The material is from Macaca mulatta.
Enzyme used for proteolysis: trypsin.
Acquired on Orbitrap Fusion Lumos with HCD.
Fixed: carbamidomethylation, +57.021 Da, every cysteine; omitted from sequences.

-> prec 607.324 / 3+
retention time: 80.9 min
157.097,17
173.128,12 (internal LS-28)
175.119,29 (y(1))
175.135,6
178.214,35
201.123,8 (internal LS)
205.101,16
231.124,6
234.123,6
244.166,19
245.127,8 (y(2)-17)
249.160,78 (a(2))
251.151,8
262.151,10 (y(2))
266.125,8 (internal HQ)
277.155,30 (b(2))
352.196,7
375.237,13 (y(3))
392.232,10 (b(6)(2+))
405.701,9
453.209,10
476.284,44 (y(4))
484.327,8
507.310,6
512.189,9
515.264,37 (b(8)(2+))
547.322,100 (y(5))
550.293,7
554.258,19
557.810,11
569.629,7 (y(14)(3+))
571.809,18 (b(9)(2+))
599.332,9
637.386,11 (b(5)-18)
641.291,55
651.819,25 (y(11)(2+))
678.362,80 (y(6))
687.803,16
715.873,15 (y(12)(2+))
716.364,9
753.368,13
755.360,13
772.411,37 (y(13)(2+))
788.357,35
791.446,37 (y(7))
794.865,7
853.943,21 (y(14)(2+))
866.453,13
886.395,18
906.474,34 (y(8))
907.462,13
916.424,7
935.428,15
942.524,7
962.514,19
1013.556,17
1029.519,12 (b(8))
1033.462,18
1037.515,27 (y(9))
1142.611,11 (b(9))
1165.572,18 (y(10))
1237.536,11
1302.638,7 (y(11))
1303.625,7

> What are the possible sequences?
LYLKHQMDLMATLSR, probability 99%